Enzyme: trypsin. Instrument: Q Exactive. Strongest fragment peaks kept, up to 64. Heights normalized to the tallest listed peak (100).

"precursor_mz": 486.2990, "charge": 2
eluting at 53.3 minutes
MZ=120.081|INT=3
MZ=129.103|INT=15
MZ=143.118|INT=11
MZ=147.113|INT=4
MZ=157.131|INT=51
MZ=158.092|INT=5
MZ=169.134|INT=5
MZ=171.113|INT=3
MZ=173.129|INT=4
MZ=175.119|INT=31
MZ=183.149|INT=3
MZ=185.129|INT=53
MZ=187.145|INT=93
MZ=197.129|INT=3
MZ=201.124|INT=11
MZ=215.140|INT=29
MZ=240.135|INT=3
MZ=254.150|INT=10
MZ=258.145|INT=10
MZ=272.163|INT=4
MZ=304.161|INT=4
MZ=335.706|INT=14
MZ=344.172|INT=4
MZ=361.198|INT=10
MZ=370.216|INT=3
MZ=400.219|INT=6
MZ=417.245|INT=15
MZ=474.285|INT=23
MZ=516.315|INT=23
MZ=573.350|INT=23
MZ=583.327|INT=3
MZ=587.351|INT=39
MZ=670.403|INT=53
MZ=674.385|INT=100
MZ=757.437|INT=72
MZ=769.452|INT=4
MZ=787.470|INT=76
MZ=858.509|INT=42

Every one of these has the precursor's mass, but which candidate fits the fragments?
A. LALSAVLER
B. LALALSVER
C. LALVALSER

A, LALSAVLER. Matched b and y ions by option: 9 for A, 6 for B and 6 for C.

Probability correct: 99%
What each peak is: 674.385: y_6 | 787.470: y_7 | 185.129: b_2 | 858.509: y_8 | 587.351: y_5 | 175.119: y_1 | 516.315: y_4 | 417.245: y_3 | 201.124: int LS | 143.118: int AV-CO | 258.145: int SAV | 254.150: int ALS-H2O | 400.219: y_3-NH3 | 158.092: y_1-NH3 | 173.129: int LS-CO | 272.163: int ALS | 304.161: y_2 | 769.452: y_7-H2O | 171.113: int AV | 240.135: int SAV-H2O